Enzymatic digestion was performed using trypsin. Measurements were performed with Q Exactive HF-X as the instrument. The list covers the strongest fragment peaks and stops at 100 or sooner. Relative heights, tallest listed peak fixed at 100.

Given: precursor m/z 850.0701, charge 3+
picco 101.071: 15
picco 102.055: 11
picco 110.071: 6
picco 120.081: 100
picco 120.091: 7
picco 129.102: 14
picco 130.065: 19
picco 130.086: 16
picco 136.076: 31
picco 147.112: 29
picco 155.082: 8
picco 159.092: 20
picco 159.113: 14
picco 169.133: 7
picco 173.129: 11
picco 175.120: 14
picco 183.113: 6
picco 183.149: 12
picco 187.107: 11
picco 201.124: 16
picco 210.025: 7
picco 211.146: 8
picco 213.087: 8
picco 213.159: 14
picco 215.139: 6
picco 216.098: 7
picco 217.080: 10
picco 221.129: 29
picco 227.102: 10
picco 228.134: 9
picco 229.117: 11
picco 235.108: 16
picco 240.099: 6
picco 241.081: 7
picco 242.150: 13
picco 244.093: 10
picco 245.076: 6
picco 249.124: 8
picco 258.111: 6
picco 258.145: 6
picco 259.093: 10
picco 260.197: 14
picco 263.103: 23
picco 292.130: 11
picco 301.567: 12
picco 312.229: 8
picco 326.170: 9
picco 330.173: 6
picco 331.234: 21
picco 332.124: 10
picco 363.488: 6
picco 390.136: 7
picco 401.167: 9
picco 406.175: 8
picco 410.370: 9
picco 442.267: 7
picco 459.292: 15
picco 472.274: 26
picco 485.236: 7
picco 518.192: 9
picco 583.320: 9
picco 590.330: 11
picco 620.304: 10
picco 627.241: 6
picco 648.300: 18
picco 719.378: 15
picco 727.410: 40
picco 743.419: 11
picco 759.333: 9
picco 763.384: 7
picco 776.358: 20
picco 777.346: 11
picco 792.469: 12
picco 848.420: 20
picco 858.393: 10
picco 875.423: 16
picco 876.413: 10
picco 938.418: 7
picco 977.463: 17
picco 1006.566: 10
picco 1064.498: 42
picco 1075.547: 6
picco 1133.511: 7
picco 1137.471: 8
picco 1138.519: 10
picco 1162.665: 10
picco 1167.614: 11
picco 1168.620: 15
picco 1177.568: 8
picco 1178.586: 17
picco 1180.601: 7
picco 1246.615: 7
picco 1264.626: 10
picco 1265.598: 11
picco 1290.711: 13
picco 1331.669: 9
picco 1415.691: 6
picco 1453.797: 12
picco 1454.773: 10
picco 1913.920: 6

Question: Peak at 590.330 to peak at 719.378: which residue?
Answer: It works out to 129.048, which fits glutamate (E) (residue mass 129.043).

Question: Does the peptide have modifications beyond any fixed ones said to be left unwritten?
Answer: Negative.

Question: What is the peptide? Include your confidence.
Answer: IQENYQVFDFSLSEEEMQALK
Chance of being right: 0.99

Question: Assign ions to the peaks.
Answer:
Imm-Q 101.071
Imm-E 102.055
Imm-F 120.081
y1-18 129.102
y1-17 130.086
Imm-Y 136.076
y1 147.112
b2 242.150
y2 260.197
y3 331.234
internal-EEM 390.136
internal-NYQ 406.175
y4-17 442.267
y4 459.292
b4 485.236
internal-EEMQ 518.192
y5 590.330
a5 620.304
b5 648.300
y6 719.378
b6-17 759.333
b6 776.358
y7 848.420
b7-17 858.393
b7 875.423
y8 977.463
y9 1064.498
y10 1177.568

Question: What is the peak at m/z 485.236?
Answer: m/z 485.236 is identified as b4, representing the first 4 residues (IQEN), charge 1+.

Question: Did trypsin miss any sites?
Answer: The peptide contains none.

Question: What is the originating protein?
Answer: NADP-dependent oxidoreductase domain-containing protein (DPMN_014309, A0A9D4S3C2, Dreissena polymorpha), residues 276 to 296.

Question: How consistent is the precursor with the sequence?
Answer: The calculated m/z comes out at 850.0686, for an error of +1.8 ppm.